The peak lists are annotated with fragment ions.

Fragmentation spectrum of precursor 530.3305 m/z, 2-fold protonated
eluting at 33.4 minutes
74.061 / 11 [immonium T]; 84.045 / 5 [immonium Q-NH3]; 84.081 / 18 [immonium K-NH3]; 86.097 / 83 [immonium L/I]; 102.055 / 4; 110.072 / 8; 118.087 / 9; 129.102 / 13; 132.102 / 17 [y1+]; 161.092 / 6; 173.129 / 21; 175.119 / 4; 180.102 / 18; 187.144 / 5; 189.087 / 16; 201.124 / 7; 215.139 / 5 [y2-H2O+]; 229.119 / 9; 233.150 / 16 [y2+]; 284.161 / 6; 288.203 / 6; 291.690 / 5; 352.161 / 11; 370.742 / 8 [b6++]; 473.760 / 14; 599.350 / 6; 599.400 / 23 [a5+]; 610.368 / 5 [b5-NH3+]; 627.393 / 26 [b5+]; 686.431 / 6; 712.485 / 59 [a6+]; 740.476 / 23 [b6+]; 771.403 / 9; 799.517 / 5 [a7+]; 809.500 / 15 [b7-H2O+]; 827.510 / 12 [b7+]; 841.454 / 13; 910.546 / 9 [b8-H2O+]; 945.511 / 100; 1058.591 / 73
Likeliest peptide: KTRQIISTI
Posterior probability: 99%
Other candidates: none
Modified residues: none | Mass error: +1.6 ppm | Intensity explained: 48% | Bond coverage: 4 of 8 | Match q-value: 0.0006 | Protein: Squalene synthase (FDFT1, P37268) | Location: 358-366 | Precursor neutral mass: 1058.646 Da | Stretches of unproven order: K1-I5

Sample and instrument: Biological source: Homo sapiens. Conditions of this sample: material: ovarian tumor tissue; clinical group: high-grade serous ovarian carcinoma; extract: MHC class I immunoprecipitated peptides (W6/32). Which protease was used? None; the peptides were measured undigested. MS instrument: Q Exactive HF.